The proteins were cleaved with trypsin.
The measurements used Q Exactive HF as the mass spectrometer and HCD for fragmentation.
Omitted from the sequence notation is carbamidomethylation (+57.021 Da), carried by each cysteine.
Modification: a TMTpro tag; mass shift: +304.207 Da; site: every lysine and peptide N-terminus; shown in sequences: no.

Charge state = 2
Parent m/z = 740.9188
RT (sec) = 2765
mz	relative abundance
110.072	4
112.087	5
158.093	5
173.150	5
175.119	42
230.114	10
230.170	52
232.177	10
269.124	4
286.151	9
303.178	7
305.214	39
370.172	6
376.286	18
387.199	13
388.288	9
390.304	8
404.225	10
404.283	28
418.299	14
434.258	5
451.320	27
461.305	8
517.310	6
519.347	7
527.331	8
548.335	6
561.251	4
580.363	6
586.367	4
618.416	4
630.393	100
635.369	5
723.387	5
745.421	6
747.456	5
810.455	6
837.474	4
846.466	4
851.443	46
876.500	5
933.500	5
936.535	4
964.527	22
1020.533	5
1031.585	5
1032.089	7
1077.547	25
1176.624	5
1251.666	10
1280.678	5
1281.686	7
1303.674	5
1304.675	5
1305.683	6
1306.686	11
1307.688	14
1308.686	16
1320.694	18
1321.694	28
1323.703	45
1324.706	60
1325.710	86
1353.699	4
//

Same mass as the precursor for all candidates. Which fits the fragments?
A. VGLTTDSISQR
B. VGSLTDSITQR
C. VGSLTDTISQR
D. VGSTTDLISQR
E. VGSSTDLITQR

Answer: E

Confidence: 0.99
Assigned peaks:
y5	630.393
b6	851.443
y1	175.119
whole tag	305.214
b1	404.283
y10	1077.547
b7	964.527
a1	376.286
y3-NH3	387.199
y3	404.225
y2-NH3	286.151
b2	461.305
y2	303.178
b3	548.335
y4	517.310
y6	745.421
y1-NH3	158.093
y8	933.500
b4	635.369
Imm-R-NH3	112.087
y9	1020.533
y7	846.466
a7	936.535